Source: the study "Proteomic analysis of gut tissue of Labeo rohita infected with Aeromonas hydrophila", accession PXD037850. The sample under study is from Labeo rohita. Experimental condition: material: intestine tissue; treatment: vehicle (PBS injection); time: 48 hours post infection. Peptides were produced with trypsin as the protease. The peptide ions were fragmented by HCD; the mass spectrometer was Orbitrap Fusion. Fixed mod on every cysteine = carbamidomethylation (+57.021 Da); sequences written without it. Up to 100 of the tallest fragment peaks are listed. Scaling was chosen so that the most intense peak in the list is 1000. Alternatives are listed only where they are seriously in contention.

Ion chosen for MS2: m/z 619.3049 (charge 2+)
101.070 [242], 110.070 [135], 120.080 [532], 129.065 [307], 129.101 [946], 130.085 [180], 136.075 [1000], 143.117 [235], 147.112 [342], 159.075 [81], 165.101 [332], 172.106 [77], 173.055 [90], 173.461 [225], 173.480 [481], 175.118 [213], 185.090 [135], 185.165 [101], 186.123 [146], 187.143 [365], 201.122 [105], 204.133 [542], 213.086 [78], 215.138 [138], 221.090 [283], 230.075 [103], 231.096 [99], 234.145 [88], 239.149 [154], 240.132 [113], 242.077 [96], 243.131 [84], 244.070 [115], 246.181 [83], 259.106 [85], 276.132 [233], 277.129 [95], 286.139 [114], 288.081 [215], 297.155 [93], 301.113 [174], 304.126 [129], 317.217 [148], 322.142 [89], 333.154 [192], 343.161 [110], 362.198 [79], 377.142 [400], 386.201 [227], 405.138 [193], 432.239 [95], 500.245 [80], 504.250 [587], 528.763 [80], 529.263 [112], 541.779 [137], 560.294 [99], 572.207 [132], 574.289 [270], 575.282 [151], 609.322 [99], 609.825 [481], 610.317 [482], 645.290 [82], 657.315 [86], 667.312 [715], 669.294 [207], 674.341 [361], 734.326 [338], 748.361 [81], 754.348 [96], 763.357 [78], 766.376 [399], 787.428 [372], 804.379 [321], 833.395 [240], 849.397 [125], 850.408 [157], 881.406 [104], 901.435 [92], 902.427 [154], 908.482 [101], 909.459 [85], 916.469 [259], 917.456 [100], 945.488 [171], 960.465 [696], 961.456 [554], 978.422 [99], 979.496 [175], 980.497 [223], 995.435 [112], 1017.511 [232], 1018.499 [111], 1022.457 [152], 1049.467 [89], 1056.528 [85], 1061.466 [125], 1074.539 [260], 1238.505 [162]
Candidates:
1. YGTELNQGEVK (prob. 99%)
Modified residues: none
Intensity explained: 25%
Bonds covered: 9 of 10
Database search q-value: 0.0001
Stretches of unproven order: G8-E9
Labelled peaks:
  147.112 y1 +K
  246.181 y2 +V
  432.239 y4 +GE
  560.294 y5 +Q
  674.341 y6 +N
  787.428 y7 +L
  916.469 y8 +E
  1017.511 y9 +T
  1074.539 y10 +G
  221.090 b2 +YG
  322.142 b3 +T
  129.101 y1-H2O
  130.085 y1-NH3
  657.315 y6-NH3
  500.245 y9-H2O^2
  1056.528 y10-H2O
  528.763 y10-H2O^2
  529.263 y10-NH3^2
  304.126 b3-H2O
  101.070 imm Q
  136.075 imm Y